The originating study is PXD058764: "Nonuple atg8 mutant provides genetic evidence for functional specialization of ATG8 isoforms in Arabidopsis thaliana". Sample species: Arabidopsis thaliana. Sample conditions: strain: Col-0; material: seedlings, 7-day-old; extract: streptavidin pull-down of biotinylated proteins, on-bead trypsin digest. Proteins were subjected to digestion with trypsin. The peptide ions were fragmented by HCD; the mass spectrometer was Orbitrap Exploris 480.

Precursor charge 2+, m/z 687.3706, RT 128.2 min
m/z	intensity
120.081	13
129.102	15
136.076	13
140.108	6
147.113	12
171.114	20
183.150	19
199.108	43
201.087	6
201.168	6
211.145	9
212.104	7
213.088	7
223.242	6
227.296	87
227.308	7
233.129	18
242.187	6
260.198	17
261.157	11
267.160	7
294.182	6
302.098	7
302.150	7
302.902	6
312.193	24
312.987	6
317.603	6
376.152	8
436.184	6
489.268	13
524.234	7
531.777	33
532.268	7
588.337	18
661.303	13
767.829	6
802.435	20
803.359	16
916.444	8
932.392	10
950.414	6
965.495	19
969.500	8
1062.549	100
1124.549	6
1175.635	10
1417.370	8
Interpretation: TPIPYDVVNDLK - 99%
Modified residues: none | Precursor mass error: +2.0 ppm | Matched intensity: 56% | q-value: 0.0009 | Neutral mass: 1372.727 Da | Termini: one end was not made by the enzyme | Order not shown by the fragments: T1-P2, D6-V7, N9-D10
Fragment ions: y_9 at 1062.55 | b_2 at 199.11 | y_9++ at 531.78 | b_3 at 312.19 | a_2 at 171.11 | y_7 at 802.44 | internal-PI-CO at 183.15 | y_8 at 965.50 | y_5 at 588.34 | y_2 at 260.20 | y_1-H2O at 129.10 | y_4 at 489.27 | imm(Y) at 136.08 | y_1 at 147.11 | y_10 at 1175.64 | internal-PI at 211.15 | internal-PYD at 376.15 | y_2-H2O at 242.19 | b_3-H2O at 294.18